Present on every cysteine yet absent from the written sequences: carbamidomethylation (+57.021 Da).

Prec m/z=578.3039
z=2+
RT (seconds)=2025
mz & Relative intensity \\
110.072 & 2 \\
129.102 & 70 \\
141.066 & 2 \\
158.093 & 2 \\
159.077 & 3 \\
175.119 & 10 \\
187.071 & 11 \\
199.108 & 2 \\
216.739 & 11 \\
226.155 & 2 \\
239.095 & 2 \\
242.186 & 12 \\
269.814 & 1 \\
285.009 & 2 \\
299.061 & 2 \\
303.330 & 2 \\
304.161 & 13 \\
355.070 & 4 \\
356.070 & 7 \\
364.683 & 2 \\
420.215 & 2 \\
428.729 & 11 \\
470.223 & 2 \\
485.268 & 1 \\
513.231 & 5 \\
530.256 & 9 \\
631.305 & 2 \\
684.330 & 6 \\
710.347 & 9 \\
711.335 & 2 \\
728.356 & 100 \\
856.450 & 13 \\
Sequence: GEIKPTPEER - 99%
Modifications: none
Calculated monoisotopic mass: 1154.5932 Da
Mass error: +0.1 ppm
Explained intensity: 65%
Cleavages seen: 7 of 9
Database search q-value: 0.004
Assigned peaks: 728.356 -> y6 | 304.161 -> y2 | 856.450 -> y7 | 242.186 -> IK internal | 428.729 -> y7++ | 187.071 -> b2 | 175.119 -> y1 | 710.347 -> y6-H2O | 530.256 -> y4 | 513.231 -> y4-NH3 | 159.077 -> a2 | 631.305 -> y5 | 711.335 -> y6-NH3 | 420.215 -> y7-NH3++ | 364.683 -> y6++ | 199.108 -> PT internal | 226.155 -> KP internal | 158.093 -> y1-NH3 | 485.268 -> y8++

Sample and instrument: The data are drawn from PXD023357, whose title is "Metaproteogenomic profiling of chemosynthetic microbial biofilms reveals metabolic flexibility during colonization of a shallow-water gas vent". Experimental condition: organism: microbial mat metagenome (Epsilon- and Gammaproteobacteria); material: filamentous microbial biofilm; setting: shallow-water marine gas vent, about 3 m depth; extract: total protein, Laemmli buffer and urea, in-gel trypsin digest; method: label-free nanoLC-MS/MS, C18, Q Exactive HF, data-dependent acquisition. Proteins were digested with trypsin.